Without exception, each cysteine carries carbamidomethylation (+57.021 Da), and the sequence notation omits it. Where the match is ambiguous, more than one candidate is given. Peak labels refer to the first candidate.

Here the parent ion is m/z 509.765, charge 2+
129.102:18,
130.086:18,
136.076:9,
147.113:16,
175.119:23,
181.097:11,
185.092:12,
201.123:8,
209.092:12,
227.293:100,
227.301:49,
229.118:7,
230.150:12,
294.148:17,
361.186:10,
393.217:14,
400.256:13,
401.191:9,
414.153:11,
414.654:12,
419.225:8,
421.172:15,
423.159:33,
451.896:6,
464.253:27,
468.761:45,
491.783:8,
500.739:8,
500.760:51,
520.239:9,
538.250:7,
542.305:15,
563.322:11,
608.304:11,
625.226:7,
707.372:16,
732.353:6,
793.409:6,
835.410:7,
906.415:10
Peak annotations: 147.113 y1+, 294.148 y2+, 393.217 y3+, 464.253 y4+, 563.322 y5+, 793.409 y7+, 129.102 y1-H2O+, 130.086 y1-NH3+, 230.150 y2-CH4SO+, 400.256 y4-CH4SO+, 209.092 b2-NH3+, 538.250 b5-NH3+, 608.304 b6-H2O+, 707.372 b7-H2O+, 500.760 p-H2O++
Rank 1: QPETVAVM[+15.9949]K (very high)
Formula: C43H75N11O15S | Theoretical neutral mass: 1017.5165 Da | Share of listed intensity explained: 36% | Backbone bonds with an ion: 6 of 8 | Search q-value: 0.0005 | Taxon: Homo sapiens | Measured neutral mass: 1017.515 Da

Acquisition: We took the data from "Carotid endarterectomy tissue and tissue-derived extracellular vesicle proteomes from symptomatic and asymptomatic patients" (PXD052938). Sample organism: Homo sapiens. Enzyme used for proteolysis: trypsin. Tandem mass spectra were obtained on Orbitrap Exploris 480 by means of HCD fragmentation.